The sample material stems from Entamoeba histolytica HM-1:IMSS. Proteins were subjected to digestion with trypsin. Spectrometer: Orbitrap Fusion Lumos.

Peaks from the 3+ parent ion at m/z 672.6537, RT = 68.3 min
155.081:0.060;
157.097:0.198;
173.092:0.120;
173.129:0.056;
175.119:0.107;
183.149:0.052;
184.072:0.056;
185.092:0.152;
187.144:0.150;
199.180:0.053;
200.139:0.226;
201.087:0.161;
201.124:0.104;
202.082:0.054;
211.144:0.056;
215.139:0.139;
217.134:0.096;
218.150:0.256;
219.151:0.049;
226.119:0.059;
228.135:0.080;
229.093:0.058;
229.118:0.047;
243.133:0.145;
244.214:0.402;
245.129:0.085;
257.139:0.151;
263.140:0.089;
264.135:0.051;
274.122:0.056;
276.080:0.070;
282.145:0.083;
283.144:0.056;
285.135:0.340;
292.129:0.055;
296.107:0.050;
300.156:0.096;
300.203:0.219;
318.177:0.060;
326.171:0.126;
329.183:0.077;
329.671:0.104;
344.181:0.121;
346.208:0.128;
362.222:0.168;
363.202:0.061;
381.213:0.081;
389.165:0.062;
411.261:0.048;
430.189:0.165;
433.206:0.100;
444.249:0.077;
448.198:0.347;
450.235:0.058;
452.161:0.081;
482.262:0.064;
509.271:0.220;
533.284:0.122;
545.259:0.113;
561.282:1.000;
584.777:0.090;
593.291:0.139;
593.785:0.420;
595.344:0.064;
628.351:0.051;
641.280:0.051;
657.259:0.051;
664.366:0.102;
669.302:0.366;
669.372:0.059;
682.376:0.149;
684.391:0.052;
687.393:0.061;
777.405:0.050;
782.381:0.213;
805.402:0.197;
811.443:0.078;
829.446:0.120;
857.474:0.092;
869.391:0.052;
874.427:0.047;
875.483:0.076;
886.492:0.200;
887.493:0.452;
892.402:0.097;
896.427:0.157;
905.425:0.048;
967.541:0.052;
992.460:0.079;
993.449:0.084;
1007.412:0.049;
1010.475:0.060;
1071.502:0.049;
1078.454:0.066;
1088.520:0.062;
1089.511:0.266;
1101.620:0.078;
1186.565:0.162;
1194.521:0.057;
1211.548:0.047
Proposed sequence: HFYLPFSNNNLC(+57.02)YQAK (0.99)
Modified residues: carbamidomethylation on C12; Elemental formula: C93H130N24O25S; Mass error: +1.6 ppm; Share of listed intensity explained: 37%; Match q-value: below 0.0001; Measured neutral mass: 2014.939 Da; Stretches of unproven order: H1-F2, S7-N8, A15-K16
Peak assignments: 200.139 = y2-H2O | 201.124 = y2-NH3 | 218.150 = y2 | 257.139 = a2 | 285.135 = b2 | 329.183 = y3-NH3 | 329.671 = b5 2+ | 346.208 = y3 | 430.189 = b3-H2O | 448.198 = b3 | 452.161 = int C(+57.02)YQ | 509.271 = y4 | 533.284 = a4 | 561.282 = b4 | 669.302 = y5 | 777.405 = a6 | 782.381 = y6 | 805.402 = b6 | 874.427 = b7-H2O | 896.427 = y7 | 993.449 = y8-NH3 | 1010.475 = y8 | 1194.521 = y10-NH3 | 1211.548 = y10